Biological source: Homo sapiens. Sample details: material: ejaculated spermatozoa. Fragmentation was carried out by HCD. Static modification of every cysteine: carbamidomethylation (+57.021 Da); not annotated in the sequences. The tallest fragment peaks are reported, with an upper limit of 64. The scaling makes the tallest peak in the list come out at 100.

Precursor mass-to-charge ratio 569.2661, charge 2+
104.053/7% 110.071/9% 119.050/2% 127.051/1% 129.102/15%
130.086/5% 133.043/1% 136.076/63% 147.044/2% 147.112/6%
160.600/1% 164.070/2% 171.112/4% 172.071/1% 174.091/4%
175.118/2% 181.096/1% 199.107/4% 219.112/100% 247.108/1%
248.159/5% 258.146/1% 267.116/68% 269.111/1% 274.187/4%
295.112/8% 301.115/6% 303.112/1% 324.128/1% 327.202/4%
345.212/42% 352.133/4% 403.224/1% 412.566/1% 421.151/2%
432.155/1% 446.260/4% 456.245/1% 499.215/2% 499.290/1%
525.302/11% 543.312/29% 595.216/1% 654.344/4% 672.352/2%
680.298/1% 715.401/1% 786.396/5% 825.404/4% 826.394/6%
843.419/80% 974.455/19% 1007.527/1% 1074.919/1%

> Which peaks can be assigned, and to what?
ion	m/z
y1 +K	147.112
y2 +T	248.159
y3 +P	345.212
y4 +T	446.260
y5 +P	543.312
y6 +E	672.352
y7 +N	786.396
y8 +G	843.419
y9 +M	974.455
b2 +YM	295.112
b3 +G	352.133
b5 +NE	595.216
y1-H2O	129.102
y1-NH3	130.086
y3-H2O	327.202
y5-H2O	525.302
y6-H2O	654.344
y8-H2O	825.404
y8-NH3	826.394
a2	267.116
int(PT-CO)	171.112
int(GN)	172.071
int(PT-H2O)	181.096
int(PT)	199.107
int(GNE)	301.115
int(MGN)	303.112
int(MGNE)	432.155
Imm-M	104.053
Imm-Y	136.076

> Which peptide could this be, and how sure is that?
YMGNEPTPTK - confident, 99%

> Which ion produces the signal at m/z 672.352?
m/z 672.352 = y6; the last 6 residues (EPTPTK), charge 1+.